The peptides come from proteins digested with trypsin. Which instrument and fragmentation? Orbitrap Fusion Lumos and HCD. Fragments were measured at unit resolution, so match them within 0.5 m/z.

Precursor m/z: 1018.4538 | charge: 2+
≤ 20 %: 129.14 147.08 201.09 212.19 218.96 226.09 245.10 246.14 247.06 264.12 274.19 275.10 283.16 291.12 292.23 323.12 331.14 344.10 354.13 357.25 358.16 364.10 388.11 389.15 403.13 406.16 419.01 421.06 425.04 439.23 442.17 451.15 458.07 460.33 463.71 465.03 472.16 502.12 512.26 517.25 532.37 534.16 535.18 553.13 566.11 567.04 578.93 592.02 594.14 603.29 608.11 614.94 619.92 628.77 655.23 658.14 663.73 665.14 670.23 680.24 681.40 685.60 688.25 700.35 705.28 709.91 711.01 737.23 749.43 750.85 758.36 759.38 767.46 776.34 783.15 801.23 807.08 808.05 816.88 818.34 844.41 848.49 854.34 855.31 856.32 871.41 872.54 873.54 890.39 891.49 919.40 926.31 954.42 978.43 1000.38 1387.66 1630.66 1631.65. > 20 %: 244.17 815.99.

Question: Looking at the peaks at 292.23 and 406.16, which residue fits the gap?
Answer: Gap: 113.93 | Match: asparagine (N) | Residue mass: 114.04

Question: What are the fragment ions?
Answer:
815.99 y15++
244.17 y2
389.15 b3-NH3
767.46 y14++
147.08 y1
388.11 b3-H2O
292.23 b2
226.09 y2-H2O
275.10 b2-NH3
776.34 y7
406.16 b3
129.14 y1-H2O
357.25 y3
1630.66 y15
264.12 a2
891.49 y8
1631.65 y15 13C
705.28 y6
700.35 a6
274.19 b2-H2O
978.43 y9

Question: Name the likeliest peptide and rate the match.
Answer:
* QYNPPQQDSSDAC[Carbamidomethyl]STLPK [0.99]